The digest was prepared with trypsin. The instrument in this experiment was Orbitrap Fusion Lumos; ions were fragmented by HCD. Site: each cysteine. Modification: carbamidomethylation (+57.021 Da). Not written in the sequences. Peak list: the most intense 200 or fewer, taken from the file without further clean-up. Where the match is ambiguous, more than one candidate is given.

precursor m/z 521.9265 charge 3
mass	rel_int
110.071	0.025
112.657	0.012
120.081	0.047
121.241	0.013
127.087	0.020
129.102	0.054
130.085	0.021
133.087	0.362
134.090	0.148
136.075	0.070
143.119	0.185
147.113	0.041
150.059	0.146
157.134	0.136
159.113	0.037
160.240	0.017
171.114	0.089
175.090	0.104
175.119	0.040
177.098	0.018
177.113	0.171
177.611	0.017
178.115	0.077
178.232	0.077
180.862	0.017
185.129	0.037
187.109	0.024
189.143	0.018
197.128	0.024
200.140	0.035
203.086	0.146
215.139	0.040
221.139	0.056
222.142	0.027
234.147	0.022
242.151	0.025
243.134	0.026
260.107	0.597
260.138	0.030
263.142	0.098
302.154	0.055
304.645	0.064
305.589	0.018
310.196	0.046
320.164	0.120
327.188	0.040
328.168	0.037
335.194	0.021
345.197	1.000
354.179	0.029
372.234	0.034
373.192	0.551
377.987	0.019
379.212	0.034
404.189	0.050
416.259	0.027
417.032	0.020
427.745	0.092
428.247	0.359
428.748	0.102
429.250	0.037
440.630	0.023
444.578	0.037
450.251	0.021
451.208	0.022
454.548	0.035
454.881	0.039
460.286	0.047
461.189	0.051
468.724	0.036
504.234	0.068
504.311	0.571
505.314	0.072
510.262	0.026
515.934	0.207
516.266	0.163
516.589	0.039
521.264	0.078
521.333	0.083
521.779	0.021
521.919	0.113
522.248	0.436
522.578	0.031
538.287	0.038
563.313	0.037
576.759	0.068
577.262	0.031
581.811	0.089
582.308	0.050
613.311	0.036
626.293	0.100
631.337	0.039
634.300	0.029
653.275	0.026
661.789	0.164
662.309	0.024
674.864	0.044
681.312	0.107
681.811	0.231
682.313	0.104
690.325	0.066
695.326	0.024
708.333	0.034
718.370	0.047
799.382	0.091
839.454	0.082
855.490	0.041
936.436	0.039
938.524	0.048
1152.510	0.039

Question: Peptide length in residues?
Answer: Length: 14 residues.

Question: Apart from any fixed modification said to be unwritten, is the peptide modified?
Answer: No, none to report.

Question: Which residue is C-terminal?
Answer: R, arginine.

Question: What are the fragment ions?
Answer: y1+ +R (175.119) | y3+ +GF (379.212) | y4+ +A (450.251) | y5+ +Y (613.311) | y7+ +AD (799.382) | y8+ +H (936.436) | y8++ (468.724) | y10+ +SE (1152.510) | y10++ (576.759) | y11++ +V (626.293) | y12++ +Q (690.325) | b2+ +AL (185.129) | b13++ (695.326) | y12-H2O++ (681.312) | y12-NH3++ (681.811) | a2+ (157.134) | H immonium (110.071) | F immonium (120.081) | Y immonium (136.075) | y10++ iso1 (577.262) | y12-NH3++ iso1 (682.313)

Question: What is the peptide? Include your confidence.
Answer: ALQVSEHADYAGFR (prob. 99%)

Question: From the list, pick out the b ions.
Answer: b2 and b13.

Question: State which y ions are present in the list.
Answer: y1, y3, y4, y5, y7, y8, y10, y11 and y12.

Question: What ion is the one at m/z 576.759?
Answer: The signal at m/z 576.759 corresponds to y10++, namely the last 10 residues (SEHADYAGFR), charge 2+.

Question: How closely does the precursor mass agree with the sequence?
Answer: Calculated m/z 521.9232 implies an error of +6.3 ppm.